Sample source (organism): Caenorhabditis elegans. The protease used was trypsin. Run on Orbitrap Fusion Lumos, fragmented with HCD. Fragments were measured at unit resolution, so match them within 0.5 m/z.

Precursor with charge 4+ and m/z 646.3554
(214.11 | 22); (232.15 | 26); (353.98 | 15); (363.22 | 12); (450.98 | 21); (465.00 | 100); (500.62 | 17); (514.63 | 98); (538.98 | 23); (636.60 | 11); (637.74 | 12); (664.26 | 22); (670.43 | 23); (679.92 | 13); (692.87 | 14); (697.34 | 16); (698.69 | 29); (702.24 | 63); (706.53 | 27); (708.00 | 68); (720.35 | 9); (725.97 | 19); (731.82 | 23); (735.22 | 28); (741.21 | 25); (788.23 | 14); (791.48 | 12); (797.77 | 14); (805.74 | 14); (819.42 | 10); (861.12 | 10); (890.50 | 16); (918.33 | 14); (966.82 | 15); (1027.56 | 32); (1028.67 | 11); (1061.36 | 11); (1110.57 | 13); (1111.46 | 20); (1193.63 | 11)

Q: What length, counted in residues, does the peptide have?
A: Peptide length = 25 residues.

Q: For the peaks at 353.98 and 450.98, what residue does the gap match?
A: Observed difference: 97.00. Matching residue: proline (P). Residue mass: 97.05.

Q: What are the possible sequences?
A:
1. KGPAPLNLHVPAYSFKDATIVIGSS: very strong

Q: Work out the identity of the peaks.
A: 353.98: b4; 363.22: y4; 450.98: b5; 465.00: b9++; 514.63: b10++; 679.92: b13++; 708.00: b20+++; 791.48: b8 or b23-H2O+++; 861.12: b16++; 918.33: b17++; 1027.56: b10; 1028.67: b10 13C; 1061.36: b20++; 1110.57: b21++

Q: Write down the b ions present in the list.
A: b4, b5, b9, b10, b13, b16, b17, b20 and b21.